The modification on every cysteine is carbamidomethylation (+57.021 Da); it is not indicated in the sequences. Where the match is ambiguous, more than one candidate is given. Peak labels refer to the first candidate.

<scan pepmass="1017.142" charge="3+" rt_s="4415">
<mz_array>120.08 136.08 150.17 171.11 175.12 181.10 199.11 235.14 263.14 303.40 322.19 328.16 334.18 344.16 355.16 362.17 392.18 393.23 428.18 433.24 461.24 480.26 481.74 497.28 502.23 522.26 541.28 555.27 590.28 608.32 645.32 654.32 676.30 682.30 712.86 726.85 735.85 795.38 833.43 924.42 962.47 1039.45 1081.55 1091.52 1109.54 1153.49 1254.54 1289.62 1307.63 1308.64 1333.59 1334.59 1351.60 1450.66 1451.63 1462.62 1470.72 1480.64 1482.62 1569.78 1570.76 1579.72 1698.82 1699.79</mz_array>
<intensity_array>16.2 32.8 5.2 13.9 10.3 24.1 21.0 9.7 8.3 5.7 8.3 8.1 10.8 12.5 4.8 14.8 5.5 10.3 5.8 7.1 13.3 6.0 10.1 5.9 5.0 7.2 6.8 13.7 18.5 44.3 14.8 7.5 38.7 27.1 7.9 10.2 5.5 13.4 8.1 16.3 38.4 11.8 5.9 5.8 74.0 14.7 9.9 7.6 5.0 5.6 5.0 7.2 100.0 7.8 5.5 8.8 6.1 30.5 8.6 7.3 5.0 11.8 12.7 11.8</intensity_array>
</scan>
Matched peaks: 120.08 = imm. F; 136.08 = imm. Y; 171.11 = internal PT-CO; 175.12 = y1; 181.10 = internal PT-H2O; 199.11 = internal PT; 235.14 = internal YV-CO; 263.14 = internal YV; 322.19 = y2; 344.16 = internal PTY-H2O; 355.16 = internal PQE; 362.17 = internal PTY; 392.18 = internal YVE; 393.23 = y3; 428.18 = internal PTND; 461.24 = internal PTYV; 480.26 = b5; 481.74 = b9^2+; 502.23 = internal PQEF; 522.26 = y4; 555.27 = b10^2+; 590.28 = internal PTYVE; 608.32 = b6; 645.32 = b12-H2O^2+; 654.32 = b12^2+; 676.30 = y11^2+; 682.30 = y5; 726.85 = b13-H2O^2+; 735.85 = b13^2+; 795.38 = y6; 833.43 = b8; 924.42 = y7; 962.47 = b9; 1039.45 = y8; 1081.55 = a10; 1091.52 = b10-H2O; 1109.54 = b10; 1153.49 = y9; 1254.54 = y10; 1289.62 = b12-H2O; 1307.63 = b12; 1308.64 = b12 M+1; 1333.59 = y11-H2O; 1334.59 = y11-H2O M+1; 1351.60 = y11; 1462.62 = y12-H2O; 1470.72 = b13; 1480.64 = y12; 1569.78 = b14; 1579.72 = y13; 1698.82 = b15
Shortlist:
  AALSHQPQEFPTYVEPTNDEICEAFR [99%]
Chemical formula: C134H197N35O45S
Theoretical neutral mass: 3048.3924 Da
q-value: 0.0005
Protein: Vitamin D-binding protein (Gc, P21614)
Protein positions: 124-149
Species: Mus musculus
Observed mass: 3048.404 Da
Order not fixed by the main ion series: A1-H5, P7-Q8, P11-T12

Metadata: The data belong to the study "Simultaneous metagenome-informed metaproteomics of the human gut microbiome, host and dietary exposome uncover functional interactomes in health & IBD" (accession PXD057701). Organisms in this study: Homo sapiens and Mus musculus. Metagenome-informed metaproteomics of stool and mucosa was used to profile host, dietary and microbial proteins together in mice and humans under colonization, diet changes, antibiotic perturbation and inflammation. These runs are mouse stool samples taken at different days of an antibiotic (ampicillin) perturbation. The proteins were cleaved with trypsin. Ions fragmented via HCD.